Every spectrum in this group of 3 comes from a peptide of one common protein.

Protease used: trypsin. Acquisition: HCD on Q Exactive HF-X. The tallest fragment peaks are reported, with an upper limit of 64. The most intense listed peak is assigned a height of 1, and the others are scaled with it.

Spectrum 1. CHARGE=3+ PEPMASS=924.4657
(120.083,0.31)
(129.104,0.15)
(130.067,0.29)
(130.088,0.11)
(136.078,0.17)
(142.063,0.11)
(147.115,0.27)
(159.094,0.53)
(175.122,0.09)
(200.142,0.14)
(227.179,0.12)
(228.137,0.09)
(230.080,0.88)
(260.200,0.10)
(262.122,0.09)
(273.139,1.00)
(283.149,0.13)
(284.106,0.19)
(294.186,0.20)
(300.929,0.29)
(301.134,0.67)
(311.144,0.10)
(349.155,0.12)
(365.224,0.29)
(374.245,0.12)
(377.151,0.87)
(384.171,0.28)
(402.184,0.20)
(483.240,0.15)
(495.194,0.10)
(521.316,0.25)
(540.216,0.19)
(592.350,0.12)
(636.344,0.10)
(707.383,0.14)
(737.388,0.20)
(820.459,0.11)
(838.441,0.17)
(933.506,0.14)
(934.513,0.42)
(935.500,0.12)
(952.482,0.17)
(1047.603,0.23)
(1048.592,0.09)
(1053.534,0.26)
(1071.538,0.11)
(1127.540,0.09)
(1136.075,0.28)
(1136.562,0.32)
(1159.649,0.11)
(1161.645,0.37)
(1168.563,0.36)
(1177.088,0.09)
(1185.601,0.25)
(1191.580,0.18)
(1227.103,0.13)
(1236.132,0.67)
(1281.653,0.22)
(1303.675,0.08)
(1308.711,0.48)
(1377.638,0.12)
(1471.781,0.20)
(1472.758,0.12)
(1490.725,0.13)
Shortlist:
1) NWTVEEFREWLLDTNTTDFNIK, probability 99%
Fragment matches:
147.115: y1
260.200: y2
374.245: y3
521.316: y4
636.344: y5
737.388: y6
838.441: y7
952.482: y8
1053.534: y9
1168.563: y10
1281.653: y11
1071.538: y17 2+
1136.075: y18 2+
1185.601: y19 2+
1236.132: y20 2+
301.134: b2
402.184: b3
1377.638: b10
1490.725: b11
129.104: y1-H2O
130.088: y1-NH3
1127.540: y18-NH3 2+
1177.088: y19-NH3 2+
284.106: b2-NH3
384.171: b3-H2O
483.240: b4-H2O
273.139: a2
200.142: int NI-CO
227.179: int LL
228.137: int NI
262.122: int FN
377.151: int DFN
120.083: imm F
159.094: imm W

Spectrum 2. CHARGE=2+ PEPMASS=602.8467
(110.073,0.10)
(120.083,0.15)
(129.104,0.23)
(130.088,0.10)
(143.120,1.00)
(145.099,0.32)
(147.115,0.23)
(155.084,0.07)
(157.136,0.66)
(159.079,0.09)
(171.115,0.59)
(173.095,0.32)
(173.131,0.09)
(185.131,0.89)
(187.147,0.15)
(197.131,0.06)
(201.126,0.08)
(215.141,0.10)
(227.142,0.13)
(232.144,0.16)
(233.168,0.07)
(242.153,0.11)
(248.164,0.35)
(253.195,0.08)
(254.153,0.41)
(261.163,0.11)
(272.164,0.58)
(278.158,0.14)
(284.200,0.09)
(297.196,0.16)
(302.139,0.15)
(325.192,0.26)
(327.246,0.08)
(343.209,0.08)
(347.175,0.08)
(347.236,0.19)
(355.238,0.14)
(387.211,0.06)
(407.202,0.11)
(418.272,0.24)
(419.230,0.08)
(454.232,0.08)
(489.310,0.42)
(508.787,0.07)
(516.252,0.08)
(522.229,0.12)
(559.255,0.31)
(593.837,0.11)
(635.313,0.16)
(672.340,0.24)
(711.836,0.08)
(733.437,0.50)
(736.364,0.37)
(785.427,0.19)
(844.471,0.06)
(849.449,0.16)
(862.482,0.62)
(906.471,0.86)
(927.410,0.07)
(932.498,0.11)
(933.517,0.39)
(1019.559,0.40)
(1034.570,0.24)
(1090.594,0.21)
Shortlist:
1) GLTAEMIAAVTK, probability 90%
Fragment matches:
147.115: y1
248.164: y2
347.236: y3
418.272: y4
489.310: y5
733.437: y7
862.482: y8
933.517: y9
1034.570: y10
171.115: b2
272.164: b3
129.104: y1-H2O
130.088: y1-NH3
844.471: y8-H2O
508.787: y10-H2O 2+
254.153: b3-H2O
325.192: b4-H2O
454.232: b5-H2O
143.120: a2
593.837: prec-H2O 2+
145.099: int TA-CO
155.084: int TA-H2O
157.136: int IA-CO
173.095: int TA
173.131: int VT-CO
185.131: int IA
187.147: int LT-CO
197.131: int LT-H2O
201.126: int VT
215.141: int LT
242.153: int AAV
302.139: int TAE
355.238: int IAAV
387.211: int MIAA

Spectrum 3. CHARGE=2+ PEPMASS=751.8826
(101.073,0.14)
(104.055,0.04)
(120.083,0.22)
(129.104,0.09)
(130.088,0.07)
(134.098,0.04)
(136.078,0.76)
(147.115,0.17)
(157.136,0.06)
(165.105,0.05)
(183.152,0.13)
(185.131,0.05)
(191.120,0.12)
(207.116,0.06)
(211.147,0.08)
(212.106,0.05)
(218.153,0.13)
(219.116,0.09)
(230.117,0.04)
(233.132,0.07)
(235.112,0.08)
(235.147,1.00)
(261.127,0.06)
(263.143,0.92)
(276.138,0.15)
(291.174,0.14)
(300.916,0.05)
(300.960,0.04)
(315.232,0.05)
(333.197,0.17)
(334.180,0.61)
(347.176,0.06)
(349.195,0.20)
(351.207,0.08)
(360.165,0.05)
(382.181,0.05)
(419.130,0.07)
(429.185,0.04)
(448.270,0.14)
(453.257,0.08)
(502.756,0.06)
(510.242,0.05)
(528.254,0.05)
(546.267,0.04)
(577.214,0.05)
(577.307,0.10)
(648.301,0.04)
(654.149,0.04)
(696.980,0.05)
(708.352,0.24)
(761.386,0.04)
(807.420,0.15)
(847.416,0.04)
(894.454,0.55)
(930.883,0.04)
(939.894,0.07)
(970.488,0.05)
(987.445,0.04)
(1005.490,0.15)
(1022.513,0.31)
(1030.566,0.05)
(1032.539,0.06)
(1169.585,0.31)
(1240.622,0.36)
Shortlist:
1) VYAFQSVMEVMAK, probability 99%
Fragment matches:
147.115: y1
218.153: y2
349.195: y3
448.270: y4
577.307: y5
708.352: y6
807.420: y7
894.454: y8
1022.513: y9
1169.585: y10
1240.622: y11
263.143: b2
334.180: b3
129.104: y1-H2O
130.088: y1-NH3
1005.490: y9-NH3
502.756: y9-H2O 2+
235.147: a2
191.120: int AF-CO
207.116: int YA-CO
219.116: int AF
235.112: int YA
276.138: int FQ
347.176: int AFQ
360.165: int VME
382.181: int YAF
510.242: int YAFQ
101.073: imm Q
104.055: imm M
120.083: imm F
136.078: imm Y

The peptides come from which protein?
Ethanolamine ammonia-lyase large subunit (eutB, A0A1D2LK93, Brochothrix thermosphacta).

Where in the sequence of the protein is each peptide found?
VYAFQSVMEVMAK (11-23), NWTVEEFREWLLDTNTTDFNIK (90-111), GLTAEMIAAVTK (116-127).

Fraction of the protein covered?
Sequence coverage: 47/454 residues, 10%.